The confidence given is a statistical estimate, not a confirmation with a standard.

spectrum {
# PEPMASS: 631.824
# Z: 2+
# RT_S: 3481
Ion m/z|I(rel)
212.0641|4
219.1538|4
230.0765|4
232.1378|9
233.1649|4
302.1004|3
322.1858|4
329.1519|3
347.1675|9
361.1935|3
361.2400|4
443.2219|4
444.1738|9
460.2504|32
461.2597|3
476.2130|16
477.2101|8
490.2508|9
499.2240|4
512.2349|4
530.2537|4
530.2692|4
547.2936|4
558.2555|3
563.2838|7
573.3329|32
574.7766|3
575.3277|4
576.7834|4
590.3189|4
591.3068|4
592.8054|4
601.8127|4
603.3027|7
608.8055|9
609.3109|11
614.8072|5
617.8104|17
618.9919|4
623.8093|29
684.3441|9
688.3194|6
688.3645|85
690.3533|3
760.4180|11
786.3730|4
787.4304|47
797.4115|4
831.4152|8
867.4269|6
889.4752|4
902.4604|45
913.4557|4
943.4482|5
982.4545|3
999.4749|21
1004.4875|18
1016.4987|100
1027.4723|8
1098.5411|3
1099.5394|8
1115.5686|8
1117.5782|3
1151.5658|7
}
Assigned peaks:
ion	m/z
y2 +GR	232.1378
y5 +VLE	573.3329
y6 +D	688.3645
y7 +V	787.4304
y9 +ND	1016.4987
y10 +V	1115.5686
b4	476.2130
b8	902.4604
y8-NH3++	443.2219
y9-NH3	999.4749
y10-NH3	1098.5411
b5-NH3	558.2555
internal-ND	230.0765
internal-NDVD	444.1738
Best candidate: FVNDVDVLEGR - good, 90%; else FVNDVDLVEGR - speculative, 10%
The peaks leave doubt about the order of one residue pair.
Modifications: none; Formula: C55H87N15O19; Calculated monoisotopic mass: 1261.6303 Da; Explained intensity: 53%; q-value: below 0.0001

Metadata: Taxon: Adineta vaga. Digestion protease: trypsin. Tandem mass spectra were obtained on timsTOF Pro.